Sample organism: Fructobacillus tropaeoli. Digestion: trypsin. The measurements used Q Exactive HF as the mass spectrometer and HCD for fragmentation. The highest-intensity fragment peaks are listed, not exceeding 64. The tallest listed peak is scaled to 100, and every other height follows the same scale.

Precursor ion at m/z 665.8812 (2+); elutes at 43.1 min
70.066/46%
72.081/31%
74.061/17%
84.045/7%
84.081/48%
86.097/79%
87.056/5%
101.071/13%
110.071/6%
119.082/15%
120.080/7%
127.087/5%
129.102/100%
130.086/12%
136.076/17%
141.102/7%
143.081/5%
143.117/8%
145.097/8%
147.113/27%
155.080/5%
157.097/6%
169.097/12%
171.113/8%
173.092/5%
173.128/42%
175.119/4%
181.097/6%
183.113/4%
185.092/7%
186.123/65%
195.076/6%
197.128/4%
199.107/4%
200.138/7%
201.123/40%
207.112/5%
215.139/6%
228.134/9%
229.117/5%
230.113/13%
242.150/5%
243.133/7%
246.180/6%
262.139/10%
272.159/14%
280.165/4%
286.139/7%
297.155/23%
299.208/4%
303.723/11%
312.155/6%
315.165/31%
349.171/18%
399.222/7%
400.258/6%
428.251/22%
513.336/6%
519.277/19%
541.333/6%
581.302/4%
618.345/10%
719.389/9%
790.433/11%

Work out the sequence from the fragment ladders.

The 2+ precursor at m/z 665.8812 corresponds to a neutral mass of 1329.748 Da.

From the C-terminus, the y series, with water plus one proton (19.018) as its origin:
y1 147.113: +128.095 = K
y2 262.139: +115.026 = D
y3 349.171: +87.032 = S
y5 519.277: +170.106 = possibly A + V, or G + L/I (order not shown)
y6 618.345: +99.068 = V
y7 719.389: +101.044 = T
y8 790.433: +71.044 = A
Intact peptide (MH+) less the final y ion: 540.32 = a gap (residues unknown)

b ladder from the N-terminus, baseline proton = 1.007:
b2 186.123: +185.116 = possibly G + K (order not shown)
b3 315.165: +129.042 = E
b4 428.251: +113.086 = L/I
b5 541.333: +113.082 = L/I

Sequence with mass gaps: (185.116 Da)ELLATV(170.106 Da)SDK. Read L as L or I.

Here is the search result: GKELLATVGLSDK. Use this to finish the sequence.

185.116: GK, 185.116 by calculation
170.106: GL, 170.106 by calculation
Total: 1329.750 Da calculated, 1329.748 Da from the precursor.

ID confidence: 0.99
Labelled peaks: 72.081 immonium V, 74.061 immonium T, 84.045 immonium E-H2O, 84.081 immonium K-NH3, 86.097 immonium L/I, 129.102 y1-H2O, 130.086 y1-NH3, 147.113 y1, 169.097 b2-NH3, 186.123 b2, 262.139 y2, 272.159 internal ATV, 297.155 b3-H2O, 315.165 b3, 349.171 y3, 400.258 a4, 428.251 b4, 513.336 a5, 519.277 y5, 541.333 b5, 618.345 y6, 719.389 y7, 790.433 y8